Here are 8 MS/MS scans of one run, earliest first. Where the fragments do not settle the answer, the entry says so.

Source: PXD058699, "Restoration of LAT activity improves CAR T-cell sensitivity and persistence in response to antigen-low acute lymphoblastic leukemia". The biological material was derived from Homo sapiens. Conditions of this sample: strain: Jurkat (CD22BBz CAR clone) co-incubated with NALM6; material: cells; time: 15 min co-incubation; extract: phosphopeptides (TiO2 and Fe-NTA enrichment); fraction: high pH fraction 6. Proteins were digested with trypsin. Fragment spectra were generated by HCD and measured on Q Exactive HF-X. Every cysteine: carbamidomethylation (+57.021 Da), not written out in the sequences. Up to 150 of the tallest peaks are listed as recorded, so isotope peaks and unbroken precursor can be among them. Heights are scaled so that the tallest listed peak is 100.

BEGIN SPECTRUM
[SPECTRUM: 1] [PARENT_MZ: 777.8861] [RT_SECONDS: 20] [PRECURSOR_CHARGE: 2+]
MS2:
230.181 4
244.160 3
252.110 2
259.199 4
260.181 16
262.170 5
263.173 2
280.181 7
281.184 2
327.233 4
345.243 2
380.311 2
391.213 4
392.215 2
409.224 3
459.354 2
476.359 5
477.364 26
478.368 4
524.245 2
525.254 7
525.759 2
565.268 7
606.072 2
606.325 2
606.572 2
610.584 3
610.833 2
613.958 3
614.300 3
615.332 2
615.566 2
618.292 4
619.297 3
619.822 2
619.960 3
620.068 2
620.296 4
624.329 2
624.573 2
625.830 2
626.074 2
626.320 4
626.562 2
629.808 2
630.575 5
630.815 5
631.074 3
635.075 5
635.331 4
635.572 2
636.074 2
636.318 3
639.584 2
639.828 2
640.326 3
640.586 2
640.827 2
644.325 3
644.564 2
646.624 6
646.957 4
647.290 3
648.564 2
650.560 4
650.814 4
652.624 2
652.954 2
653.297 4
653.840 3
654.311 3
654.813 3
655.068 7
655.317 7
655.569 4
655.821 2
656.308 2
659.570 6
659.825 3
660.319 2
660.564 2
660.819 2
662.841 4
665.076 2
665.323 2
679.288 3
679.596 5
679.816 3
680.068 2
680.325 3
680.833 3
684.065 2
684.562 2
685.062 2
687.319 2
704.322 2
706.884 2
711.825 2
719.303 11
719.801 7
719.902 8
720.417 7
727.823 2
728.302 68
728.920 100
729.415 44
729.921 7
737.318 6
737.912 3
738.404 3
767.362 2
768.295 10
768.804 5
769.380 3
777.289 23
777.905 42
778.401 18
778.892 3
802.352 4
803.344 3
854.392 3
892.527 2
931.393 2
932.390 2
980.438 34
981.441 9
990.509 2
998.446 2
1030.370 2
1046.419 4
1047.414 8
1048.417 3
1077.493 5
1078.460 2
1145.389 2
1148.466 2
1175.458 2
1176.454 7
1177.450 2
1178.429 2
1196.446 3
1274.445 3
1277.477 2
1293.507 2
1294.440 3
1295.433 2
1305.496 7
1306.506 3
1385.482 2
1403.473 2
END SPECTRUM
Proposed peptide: R[Label:13C(6)]ASEDTTSGS[Phospho]PPK[Label:2H(4)]K[Label:2H(4)] (tentative, 60%)
Ion assignments: 380.311 y3, 477.364 y4, 990.509 y9, 565.268 b5, 767.362 b7, 854.392 b8, 1175.458 b11, 459.354 y4-H2O, 892.527 y9-H3PO4, 980.438 b10-H3PO4, 1077.493 b11-H3PO4, 653.840 b13-H3PO4++, 769.380 parent-NH3++, 478.368 y4 iso1, 981.441 b10-H3PO4 iso1

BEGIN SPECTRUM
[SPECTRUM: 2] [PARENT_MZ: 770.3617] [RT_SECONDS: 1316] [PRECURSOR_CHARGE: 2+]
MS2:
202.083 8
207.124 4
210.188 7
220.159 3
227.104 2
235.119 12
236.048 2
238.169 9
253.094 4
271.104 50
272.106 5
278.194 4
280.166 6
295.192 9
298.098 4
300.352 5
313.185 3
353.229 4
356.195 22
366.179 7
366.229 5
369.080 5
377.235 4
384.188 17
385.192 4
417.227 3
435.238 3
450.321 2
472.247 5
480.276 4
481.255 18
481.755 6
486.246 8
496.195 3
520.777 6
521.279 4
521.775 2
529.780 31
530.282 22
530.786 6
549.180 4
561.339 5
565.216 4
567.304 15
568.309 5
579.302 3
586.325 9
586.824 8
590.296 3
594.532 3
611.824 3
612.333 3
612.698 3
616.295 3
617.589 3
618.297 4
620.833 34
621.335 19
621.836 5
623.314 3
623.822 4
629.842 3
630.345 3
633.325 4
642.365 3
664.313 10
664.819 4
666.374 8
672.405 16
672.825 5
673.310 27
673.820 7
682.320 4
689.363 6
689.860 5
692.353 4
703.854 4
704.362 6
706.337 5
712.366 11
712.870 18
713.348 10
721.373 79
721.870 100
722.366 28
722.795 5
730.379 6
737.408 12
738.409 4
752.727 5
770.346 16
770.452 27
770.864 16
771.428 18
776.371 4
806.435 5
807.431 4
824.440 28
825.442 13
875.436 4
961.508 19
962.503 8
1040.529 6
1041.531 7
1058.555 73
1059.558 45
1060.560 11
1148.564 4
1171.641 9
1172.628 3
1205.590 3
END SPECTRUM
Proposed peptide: SNS[Phospho]LPHSAVSNAGSK[Label:2H(4)] (fairly confident, 95%)
Calculated mass: 1538.7028 Da | Protein's organism: Homo sapiens
Ion assignments: 238.169 y2, 295.192 y3, 366.229 y4, 480.276 y5, 567.304 y6, 666.374 y7, 737.408 y8, 824.440 y9, 961.508 y10, 481.255 y10++, 1058.555 y11, 529.780 y11++, 1171.641 y12, 586.325 y12++, 202.083 b2, 369.080 b3, 220.159 y2-H2O, 806.435 y9-H2O, 472.247 y10-H2O++, 1040.529 y11-H2O, 1041.531 y11-NH3, 520.777 y11-H2O++, 620.833 y13-H3PO4++, 271.104 b3-H3PO4, 384.188 b4-H3PO4, 618.297 b6-H3PO4, 776.371 b8-H3PO4, 875.436 b9-H3PO4, 721.373 parent-H3PO4++, 207.124 internal PH-CO, 235.119 internal PH, 435.238 internal LPHS, 272.106 b3-H3PO4 iso1, 385.192 b4-H3PO4 iso1, 481.755 y10++ iso1, 521.279 y11-H2O++ iso1, 530.282 y11++ iso1, 530.786 y11++ iso2, 568.309 y6 iso1, 586.824 y12++ iso1, 621.335 y13-H3PO4++ iso1, 621.836 y13-H3PO4++ iso2, 721.870 parent-H3PO4++ iso1, 722.366 parent-H3PO4++ iso2, 738.409 y8 iso1, 807.431 y9-H2O iso1, 825.442 y9 iso1, 1059.558 y11 iso1, 1060.560 y11 iso2

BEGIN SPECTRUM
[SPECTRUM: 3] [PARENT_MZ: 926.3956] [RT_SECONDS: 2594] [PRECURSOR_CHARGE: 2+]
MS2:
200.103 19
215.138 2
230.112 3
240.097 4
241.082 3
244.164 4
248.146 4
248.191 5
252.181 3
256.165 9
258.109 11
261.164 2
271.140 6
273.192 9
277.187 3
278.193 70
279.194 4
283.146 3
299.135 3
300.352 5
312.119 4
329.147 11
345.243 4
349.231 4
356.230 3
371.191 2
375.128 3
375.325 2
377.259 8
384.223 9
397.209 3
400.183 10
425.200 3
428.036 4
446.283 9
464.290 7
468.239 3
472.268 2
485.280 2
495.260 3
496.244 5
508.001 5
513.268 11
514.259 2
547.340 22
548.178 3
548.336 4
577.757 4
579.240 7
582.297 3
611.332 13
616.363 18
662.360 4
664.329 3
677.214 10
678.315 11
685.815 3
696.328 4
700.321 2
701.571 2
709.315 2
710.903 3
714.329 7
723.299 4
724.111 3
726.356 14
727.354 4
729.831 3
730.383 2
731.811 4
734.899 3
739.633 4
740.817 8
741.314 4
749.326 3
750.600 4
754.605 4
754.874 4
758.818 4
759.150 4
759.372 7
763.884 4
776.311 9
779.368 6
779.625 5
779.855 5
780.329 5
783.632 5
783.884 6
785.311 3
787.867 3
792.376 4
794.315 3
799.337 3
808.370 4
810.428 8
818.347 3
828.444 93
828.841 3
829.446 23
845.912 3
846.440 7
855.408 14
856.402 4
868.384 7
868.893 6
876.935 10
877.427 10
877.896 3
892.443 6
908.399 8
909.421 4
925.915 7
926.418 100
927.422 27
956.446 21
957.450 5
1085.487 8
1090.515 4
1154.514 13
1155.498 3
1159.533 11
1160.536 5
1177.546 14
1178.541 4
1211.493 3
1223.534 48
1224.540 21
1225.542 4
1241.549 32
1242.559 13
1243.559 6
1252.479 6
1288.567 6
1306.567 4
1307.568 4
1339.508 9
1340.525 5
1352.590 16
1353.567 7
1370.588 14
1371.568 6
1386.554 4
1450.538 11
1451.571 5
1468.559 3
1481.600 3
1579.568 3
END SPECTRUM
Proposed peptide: LAAQESS[Phospho]ETEDM[Oxidation]SVPR[Label:13C(6)] (confident, 99%)
Calculated mass: 1850.7701 Da | Protein's organism: Homo sapiens
Ion assignments: 278.193 y2, 377.259 y3, 464.290 y4, 611.332 y5, 726.356 y6, 855.408 y7, 956.446 y8, 1085.487 y9, 1252.479 y10, 1339.508 y11, 1468.559 y12, 256.165 b3, 384.223 b4, 513.268 b5, 261.164 y2-NH3, 446.283 y4-H2O, 662.360 y6-CH4SO, 709.315 y6-NH3, 892.443 y8-CH4SO, 1154.514 y10-H3PO4, 577.757 y10-H3PO4++, 1241.549 y11-H3PO4, 1370.588 y12-H3PO4, 1450.538 y12-H2O, 1579.568 y13-NH3, 495.260 b5-H2O, 496.244 b5-NH3, 582.297 b6-H2O, 356.230 a4, 271.140 internal AAQ, 329.147 internal AQE, 400.183 internal AAQE, 279.194 y2 iso1, 727.354 y6 iso1, 957.450 y8 iso1, 1242.559 y11-H3PO4 iso1, 1243.559 y11-H3PO4 iso2

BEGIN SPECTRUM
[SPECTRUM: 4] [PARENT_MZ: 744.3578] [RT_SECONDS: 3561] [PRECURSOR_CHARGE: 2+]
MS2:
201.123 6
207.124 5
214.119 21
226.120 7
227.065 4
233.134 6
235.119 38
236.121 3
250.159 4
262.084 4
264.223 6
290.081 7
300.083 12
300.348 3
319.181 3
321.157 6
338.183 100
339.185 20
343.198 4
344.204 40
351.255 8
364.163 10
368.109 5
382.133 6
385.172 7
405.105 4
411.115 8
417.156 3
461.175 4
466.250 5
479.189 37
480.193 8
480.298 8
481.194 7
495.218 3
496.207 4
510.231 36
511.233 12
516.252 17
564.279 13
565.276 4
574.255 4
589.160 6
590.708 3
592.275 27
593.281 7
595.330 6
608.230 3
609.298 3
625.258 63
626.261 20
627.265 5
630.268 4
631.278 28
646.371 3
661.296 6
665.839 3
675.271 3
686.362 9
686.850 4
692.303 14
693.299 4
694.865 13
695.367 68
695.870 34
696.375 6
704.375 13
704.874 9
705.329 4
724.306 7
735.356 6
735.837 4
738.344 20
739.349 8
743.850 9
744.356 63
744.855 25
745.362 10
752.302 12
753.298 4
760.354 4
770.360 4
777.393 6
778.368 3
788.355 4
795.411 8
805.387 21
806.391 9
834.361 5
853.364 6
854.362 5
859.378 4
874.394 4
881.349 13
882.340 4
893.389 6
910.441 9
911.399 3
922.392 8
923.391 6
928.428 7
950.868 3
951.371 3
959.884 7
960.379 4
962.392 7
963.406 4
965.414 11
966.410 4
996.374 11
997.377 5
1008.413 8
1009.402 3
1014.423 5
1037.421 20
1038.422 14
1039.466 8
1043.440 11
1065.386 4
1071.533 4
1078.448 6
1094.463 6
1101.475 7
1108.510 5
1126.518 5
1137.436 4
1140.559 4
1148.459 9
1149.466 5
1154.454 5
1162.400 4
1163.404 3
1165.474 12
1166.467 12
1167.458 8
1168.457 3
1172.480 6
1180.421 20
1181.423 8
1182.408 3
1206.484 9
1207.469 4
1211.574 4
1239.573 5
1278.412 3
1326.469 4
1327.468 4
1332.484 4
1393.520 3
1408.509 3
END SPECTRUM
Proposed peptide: SR[Label:13C(6)]S[Phospho]FTLDDESLK[Label:2H(4)] (tentative, 60%); else SR[Label:13C(6)]SFT[Phospho]LDDESLK[Label:2H(4)] (doubtful, 20%); else S[Phospho]R[Label:13C(6)]SFTLDDESLK[Label:2H(4)] (doubtful, 5%)
The doubt is over which residue is modified.
Protein's organism: Homo sapiens
Ion assignments (top candidate): 264.223 y2, 351.255 y3, 480.298 y4, 595.330 y5, 1071.533 y9, 250.159 b2, 417.156 b3, 778.368 b6, 893.389 b7, 1008.413 b8, 1137.436 b9, 1140.559 y10-H3PO4, 233.134 b2-NH3, 319.181 b3-H3PO4, 466.250 b4-H3PO4, 760.354 b6-H2O, 795.411 b7-H3PO4, 910.441 b8-H3PO4, 496.207 b8-NH3++, 1039.466 b9-H3PO4, 1126.518 b10-H3PO4, 1206.484 b10-H2O, 1207.469 b10-NH3, 1239.573 b11-H3PO4, 695.367 parent-H3PO4++, 735.356 parent-H2O++, 735.837 parent-NH3++, 744.356 parent++, 695.870 parent-H3PO4++ iso1, 696.375 parent-H3PO4++ iso2, 744.855 parent++ iso1, 745.362 parent++ iso2

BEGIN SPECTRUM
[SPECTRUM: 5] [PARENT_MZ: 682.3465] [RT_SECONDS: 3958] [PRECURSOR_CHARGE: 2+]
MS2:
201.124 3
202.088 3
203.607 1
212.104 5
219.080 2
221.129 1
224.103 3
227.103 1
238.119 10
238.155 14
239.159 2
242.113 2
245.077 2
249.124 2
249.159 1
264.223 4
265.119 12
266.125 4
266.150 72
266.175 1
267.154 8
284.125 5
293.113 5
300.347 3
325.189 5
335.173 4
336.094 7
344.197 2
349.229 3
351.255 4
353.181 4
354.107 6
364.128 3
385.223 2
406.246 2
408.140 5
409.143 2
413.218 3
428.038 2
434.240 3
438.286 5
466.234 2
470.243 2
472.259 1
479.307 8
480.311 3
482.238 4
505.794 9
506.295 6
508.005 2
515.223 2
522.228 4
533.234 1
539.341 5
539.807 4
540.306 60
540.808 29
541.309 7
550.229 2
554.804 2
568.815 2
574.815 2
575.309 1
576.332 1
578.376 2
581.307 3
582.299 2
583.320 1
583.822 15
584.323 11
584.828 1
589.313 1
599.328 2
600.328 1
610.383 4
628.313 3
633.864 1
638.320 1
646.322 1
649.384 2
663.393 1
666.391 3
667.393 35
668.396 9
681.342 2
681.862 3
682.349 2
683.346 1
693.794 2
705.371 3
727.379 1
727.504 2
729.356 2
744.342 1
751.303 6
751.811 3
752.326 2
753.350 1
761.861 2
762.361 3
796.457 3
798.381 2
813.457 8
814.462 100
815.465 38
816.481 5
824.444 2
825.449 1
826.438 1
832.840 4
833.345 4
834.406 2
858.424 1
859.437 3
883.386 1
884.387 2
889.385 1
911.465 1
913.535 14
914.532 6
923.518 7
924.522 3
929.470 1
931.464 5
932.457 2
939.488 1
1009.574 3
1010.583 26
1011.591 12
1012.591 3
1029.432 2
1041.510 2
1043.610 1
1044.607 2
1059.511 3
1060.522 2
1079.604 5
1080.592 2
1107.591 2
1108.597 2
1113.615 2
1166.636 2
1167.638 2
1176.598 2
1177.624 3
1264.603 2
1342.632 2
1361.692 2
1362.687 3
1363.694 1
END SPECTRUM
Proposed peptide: VSS[Phospho]PVFGATSSIK[Label:2H(4)] (confident, 98%)
Calculated mass: 1362.6734 Da | Protein's organism: Homo sapiens
Ion assignments: 264.223 y2, 351.255 y3, 438.286 y4, 539.341 y5, 667.393 y7, 814.462 y8, 913.535 y9, 1010.583 y10, 505.794 y10++, 1264.603 y12, 354.107 b3, 550.229 b5, 649.384 y7-H2O, 796.457 y8-H2O, 1079.604 y11-H3PO4, 540.306 y11-H3PO4++, 1166.636 y12-H3PO4, 583.822 y12-H3PO4++, 336.094 b3-H2O, 353.181 b4-H3PO4, 599.328 b6-H3PO4, 727.379 b8-H3PO4, 682.349 parent++, 201.124 internal SI, 344.197 internal PVF, 364.128 internal S[Phospho]PV, 472.259 internal PVFGA, 506.295 y10++ iso1, 540.808 y11-H3PO4++ iso1, 541.309 y11-H3PO4++ iso2, 584.323 y12-H3PO4++ iso1, 584.828 y12-H3PO4++ iso2, 600.328 b6-H3PO4 iso1, 668.396 y7 iso1, 815.465 y8 iso1, 914.532 y9 iso1, 1011.591 y10 iso1, 1012.591 y10 iso2, 1167.638 y12-H3PO4 iso1

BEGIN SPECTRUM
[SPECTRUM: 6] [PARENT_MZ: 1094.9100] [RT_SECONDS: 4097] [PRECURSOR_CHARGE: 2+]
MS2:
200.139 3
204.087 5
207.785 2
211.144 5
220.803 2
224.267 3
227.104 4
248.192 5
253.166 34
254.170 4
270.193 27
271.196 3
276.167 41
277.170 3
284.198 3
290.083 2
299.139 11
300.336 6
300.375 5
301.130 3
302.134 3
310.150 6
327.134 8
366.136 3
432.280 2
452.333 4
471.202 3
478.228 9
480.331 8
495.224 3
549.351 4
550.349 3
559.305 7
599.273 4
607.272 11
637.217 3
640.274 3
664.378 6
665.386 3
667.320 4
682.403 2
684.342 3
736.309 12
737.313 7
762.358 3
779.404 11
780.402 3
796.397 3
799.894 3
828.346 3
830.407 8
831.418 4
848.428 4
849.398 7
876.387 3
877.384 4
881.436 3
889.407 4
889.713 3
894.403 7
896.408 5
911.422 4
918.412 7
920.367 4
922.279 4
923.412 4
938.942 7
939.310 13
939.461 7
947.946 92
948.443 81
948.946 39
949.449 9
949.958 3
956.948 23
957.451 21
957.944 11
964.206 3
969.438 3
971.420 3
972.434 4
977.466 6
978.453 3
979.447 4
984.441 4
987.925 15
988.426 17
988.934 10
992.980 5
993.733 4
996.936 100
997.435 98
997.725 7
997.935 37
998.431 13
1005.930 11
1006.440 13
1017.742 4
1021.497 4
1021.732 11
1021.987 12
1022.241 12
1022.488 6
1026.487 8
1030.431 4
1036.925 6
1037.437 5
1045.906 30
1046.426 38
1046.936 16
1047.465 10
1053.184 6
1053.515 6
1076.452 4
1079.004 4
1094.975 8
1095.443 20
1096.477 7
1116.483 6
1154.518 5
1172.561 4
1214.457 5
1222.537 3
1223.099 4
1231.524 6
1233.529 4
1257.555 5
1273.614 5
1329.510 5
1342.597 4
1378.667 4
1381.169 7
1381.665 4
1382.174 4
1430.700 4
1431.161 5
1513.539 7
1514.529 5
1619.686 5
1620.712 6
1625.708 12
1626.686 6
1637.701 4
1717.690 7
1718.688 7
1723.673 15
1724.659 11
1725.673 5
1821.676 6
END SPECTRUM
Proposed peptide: LRPIS[Phospho]DDS[Phospho]ES[Phospho]IEESDTR (confident, 98%)
Calculated mass: 2187.8011 Da | Protein's organism: Homo sapiens
Ion assignments: 276.167 y2, 478.228 y4, 607.272 y5, 736.309 y6, 849.398 y7, 270.193 b2, 480.331 b4, 762.358 b6, 877.384 b7, 918.412 y8-H3PO4, 1047.465 y9-H3PO4, 1214.457 y10-H3PO4, 253.166 b2-NH3, 549.351 b5-H3PO4, 664.378 b6-H3PO4, 779.404 b7-H3PO4, 452.333 a4, 254.170 b2-NH3 iso1, 271.196 b2 iso1, 277.170 y2 iso1, 665.386 b6-H3PO4 iso1, 737.313 y6 iso1, 780.402 b7-H3PO4 iso1

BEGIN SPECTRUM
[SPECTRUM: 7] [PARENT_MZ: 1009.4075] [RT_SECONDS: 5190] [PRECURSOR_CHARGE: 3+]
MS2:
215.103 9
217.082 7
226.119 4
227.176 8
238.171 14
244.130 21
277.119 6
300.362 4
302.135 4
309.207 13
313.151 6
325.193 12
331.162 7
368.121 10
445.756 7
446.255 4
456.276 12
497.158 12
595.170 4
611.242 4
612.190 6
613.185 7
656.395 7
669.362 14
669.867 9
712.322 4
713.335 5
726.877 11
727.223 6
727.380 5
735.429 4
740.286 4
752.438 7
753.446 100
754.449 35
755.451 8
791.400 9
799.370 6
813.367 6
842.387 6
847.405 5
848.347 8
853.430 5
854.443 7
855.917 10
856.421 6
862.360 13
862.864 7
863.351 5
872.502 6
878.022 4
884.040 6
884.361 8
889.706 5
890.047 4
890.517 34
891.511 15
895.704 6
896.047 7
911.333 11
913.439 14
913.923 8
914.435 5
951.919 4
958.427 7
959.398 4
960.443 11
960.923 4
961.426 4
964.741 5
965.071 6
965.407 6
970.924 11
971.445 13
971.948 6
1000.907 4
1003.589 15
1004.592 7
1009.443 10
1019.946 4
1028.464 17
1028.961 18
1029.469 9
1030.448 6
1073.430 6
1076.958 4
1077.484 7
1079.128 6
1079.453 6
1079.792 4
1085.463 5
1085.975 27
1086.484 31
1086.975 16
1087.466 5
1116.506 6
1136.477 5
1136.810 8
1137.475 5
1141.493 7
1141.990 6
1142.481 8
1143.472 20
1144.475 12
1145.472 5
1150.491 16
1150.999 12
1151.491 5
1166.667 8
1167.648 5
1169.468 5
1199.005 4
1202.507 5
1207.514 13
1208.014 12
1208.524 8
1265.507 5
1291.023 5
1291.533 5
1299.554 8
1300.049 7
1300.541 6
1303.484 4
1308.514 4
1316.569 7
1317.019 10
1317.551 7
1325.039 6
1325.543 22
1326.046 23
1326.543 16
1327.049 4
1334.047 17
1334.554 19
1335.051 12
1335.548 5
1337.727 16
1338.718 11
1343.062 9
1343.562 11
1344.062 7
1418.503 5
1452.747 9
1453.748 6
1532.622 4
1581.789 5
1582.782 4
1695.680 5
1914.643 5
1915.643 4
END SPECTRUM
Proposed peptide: SGVSS[Phospho]DNEDDDDEEDGNYLHPSLFASK[Label:2H(4)] (leaning, 80%); else SGVS[Phospho]SDNEDDDDEEDGNYLHPSLFASK[Label:2H(4)] (doubtful, 20%)
The doubt is over which residue is modified.
Protein's organism: Homo sapiens
Ion assignments (top candidate): 238.171 y2, 309.207 y3, 456.276 y4, 656.395 y6, 753.446 y7, 890.517 y8, 445.756 y8++, 1003.589 y9, 1166.667 y10, 1337.727 y12, 669.362 y12++, 1452.747 y13, 726.877 y13++, 1581.789 y14, 791.400 y14++, 855.917 y15++, 913.439 y16++, 1028.464 y18++, 1085.975 y19++, 1150.491 y20++, 1207.514 y21++, 244.130 b3, 331.162 b4, 613.185 b6, 727.223 b7, 735.429 y7-H2O, 872.502 y8-H2O, 847.405 y15-NH3++, 1076.958 y19-H2O++, 1141.493 y20-H2O++, 1299.554 y23-H3PO4++, 1343.062 y24-H3PO4++, 226.119 b3-H2O, 313.151 b4-H2O, 595.170 b6-H2O, 446.255 y8++ iso1, 669.867 y12++ iso1, 727.380 y13++ iso1, 754.449 y7 iso1, 755.451 y7 iso2, 856.421 y15++ iso1, 1004.592 y9 iso1, 1028.961 y18++ iso1, 1029.469 y18++ iso2, 1086.484 y19++ iso1, 1141.990 y20-H2O++ iso1, 1150.999 y20++ iso1, 1151.491 y20++ iso2, 1208.014 y21++ iso1, 1208.524 y21++ iso2, 1300.049 y23-H3PO4++ iso1, 1300.541 y23-H3PO4++ iso2, 1343.562 y24-H3PO4++ iso1, 1344.062 y24-H3PO4++ iso2, 1453.748 y13 iso1, 1582.782 y14 iso1

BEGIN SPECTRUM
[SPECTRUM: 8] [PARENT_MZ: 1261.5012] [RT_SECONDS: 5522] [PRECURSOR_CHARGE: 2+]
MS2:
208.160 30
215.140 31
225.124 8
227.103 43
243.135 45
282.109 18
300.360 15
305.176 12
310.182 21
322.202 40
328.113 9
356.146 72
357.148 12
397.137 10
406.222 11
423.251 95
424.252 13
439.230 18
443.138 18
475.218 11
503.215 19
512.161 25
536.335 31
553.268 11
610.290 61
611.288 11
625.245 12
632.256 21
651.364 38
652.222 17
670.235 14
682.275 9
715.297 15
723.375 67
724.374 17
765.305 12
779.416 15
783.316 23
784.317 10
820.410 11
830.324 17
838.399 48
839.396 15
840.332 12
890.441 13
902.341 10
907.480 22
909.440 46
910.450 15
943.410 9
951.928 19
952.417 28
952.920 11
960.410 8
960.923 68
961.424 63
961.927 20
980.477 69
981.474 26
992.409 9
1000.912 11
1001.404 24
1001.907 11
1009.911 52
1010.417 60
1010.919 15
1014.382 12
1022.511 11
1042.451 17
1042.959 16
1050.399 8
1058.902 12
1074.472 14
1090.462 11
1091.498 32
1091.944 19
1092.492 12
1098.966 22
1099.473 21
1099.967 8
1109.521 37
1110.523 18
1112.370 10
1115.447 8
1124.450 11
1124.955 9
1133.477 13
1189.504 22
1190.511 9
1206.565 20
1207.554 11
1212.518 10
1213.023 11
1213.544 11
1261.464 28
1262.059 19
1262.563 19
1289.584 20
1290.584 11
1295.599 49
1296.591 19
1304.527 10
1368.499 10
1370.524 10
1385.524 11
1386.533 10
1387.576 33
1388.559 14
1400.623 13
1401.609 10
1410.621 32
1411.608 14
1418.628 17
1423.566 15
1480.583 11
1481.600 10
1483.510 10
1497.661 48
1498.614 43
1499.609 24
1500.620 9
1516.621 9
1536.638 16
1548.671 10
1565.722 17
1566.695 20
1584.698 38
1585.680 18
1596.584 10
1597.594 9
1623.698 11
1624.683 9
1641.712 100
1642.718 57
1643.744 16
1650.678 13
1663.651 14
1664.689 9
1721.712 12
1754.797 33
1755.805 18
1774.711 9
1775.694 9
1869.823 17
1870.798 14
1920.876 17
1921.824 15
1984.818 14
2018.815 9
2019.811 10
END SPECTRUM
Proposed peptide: ELYPEEFET[Phospho]DS[Phospho]DQQDITNGK[Label:2H(4)] (confident, 99%)
Calculated mass: 2520.9761 Da | Protein's organism: Homo sapiens
Ion assignments: 208.160 y2, 322.202 y3, 423.251 y4, 536.335 y5, 651.364 y6, 779.416 y7, 907.480 y8, 1022.511 y9, 1189.504 y10, 1304.527 y11, 1058.902 y17++, 243.135 b2, 305.176 y3-NH3, 406.222 y4-NH3, 1206.565 y11-H3PO4, 1387.576 y12-H3PO4, 1516.621 y13-H3PO4, 1596.584 y13-H2O, 2018.815 y17-H3PO4, 1009.911 y17-H3PO4++, 225.124 b2-H2O, 215.140 a2, 1212.518 parent-H3PO4++, 356.146 internal PEE, 503.215 internal PEEF, 632.256 internal PEEFE, 357.148 internal PEE iso1, 424.252 y4 iso1, 1010.417 y17-H3PO4++ iso1, 1010.919 y17-H3PO4++ iso2, 1190.511 y10 iso1, 1213.023 parent-H3PO4++ iso1, 1597.594 y13-H2O iso1, 2019.811 y17-H3PO4 iso1